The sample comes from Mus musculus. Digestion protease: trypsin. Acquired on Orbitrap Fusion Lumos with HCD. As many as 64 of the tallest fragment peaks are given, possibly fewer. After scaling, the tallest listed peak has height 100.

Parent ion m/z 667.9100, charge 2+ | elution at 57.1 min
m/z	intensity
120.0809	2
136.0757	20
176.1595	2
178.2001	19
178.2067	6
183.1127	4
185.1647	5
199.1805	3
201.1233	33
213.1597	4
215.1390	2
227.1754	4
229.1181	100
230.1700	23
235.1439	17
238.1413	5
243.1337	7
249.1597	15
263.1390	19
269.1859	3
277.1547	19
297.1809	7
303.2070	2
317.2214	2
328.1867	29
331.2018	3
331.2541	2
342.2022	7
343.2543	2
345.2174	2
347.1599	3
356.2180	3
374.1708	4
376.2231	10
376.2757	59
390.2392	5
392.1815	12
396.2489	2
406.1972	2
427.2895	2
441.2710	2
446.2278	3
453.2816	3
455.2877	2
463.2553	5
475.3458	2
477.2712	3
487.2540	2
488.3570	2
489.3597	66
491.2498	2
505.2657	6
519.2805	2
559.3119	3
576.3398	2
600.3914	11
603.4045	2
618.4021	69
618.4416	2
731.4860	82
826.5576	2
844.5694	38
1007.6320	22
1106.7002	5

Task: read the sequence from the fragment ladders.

Precursor at m/z 667.9100 and 2+, hence neutral mass 1333.805 Da.

y fragments, read from the C-terminus, starting with one water and one proton (19.018):
y1 376.2757: +357.2579 = K(+229.16)
y2 489.3597: +113.0840 = L/I
y3 618.4021: +129.0424 = E
y4 731.4860: +113.0839 = L/I
y5 844.5694: +113.0834 = L/I
y6 1007.6320: +163.0626 = Y
y7 1106.7002: +99.0682 = V
Gap from the last y ion to MH+: 228.11 = maybe D + L/I, or E + V, or M + P; order not shown

b series, read from the N-terminus, beginning at a proton (1.007):
b2 229.1181: +228.1108 = maybe D + L/I, or E + V, or M + P; order not shown
b3 328.1867: +99.0686 = V
b4 491.2498: +163.0631 = Y

Result: [228.1108 Da]VYLLELK[TMT6plex], incomplete where a mass is shown. Read L as L or I.

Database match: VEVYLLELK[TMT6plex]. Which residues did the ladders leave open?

VE accounts for the 228.1108 gap (calc. 228.111).
The whole peptide comes to 1333.806 Da, against 1333.805 measured.

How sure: secure, 99%
Marked peaks: {"136.0757": "imm(Y)", "199.1805": "int LL-28", "201.1233": "a2", "215.1390": "int LE-28", "227.1754": "int LL", "229.1181": "b2", "230.1700": "cleaved tag", "235.1439": "int VY-28", "243.1337": "int LE", "249.1597": "int YL-28", "263.1390": "int VY", "277.1547": "int YL", "328.1867": "b3", "356.2180": "int LLE", "374.1708": "int EVY-18", "376.2231": "int VYL", "376.2757": "y1", "390.2392": "int YLL", "392.1815": "int EVY", "463.2553": "a4", "489.3597": "y2", "491.2498": "b4", "505.2657": "int EVYL", "519.2805": "int YLLE", "600.3914": "y3-18", "618.4021": "y3", "731.4860": "y4", "826.5576": "y5-18", "844.5694": "y5", "1007.6320": "y6", "1106.7002": "y7"}